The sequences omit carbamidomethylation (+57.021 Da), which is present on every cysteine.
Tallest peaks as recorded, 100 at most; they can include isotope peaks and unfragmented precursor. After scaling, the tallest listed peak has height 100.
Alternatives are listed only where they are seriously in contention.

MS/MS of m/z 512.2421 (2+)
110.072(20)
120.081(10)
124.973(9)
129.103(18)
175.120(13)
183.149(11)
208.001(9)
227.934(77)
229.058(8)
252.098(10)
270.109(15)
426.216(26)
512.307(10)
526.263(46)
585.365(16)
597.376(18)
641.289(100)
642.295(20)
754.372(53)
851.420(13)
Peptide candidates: {"DGPLDSTYR": 0.99}
Mods: none
Elemental formula: C43H66N12O17
Bonds covered: 5 of 8
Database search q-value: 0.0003
Observed mass: 1022.470 Da
Order not shown by the fragments: D1-G2, S6-Y8
Interpreted peaks: y(1) (175.120), y(4) (526.263), y(5) (641.289), y(6) (754.372), y(7) (851.420), y(7)++ (426.216), b(3) (270.109), b(3)-H2O (252.098), y(5) M+1 (642.295)

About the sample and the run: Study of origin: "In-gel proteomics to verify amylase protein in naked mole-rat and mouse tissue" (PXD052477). The study covers Mus musculus and Heterocephalus glaber. Recorded for this sample: extract: in-gel tryptic digest. Protease for the digest: trypsin. Note that the data were acquired on Orbitrap Exploris 480 with HCD fragmentation.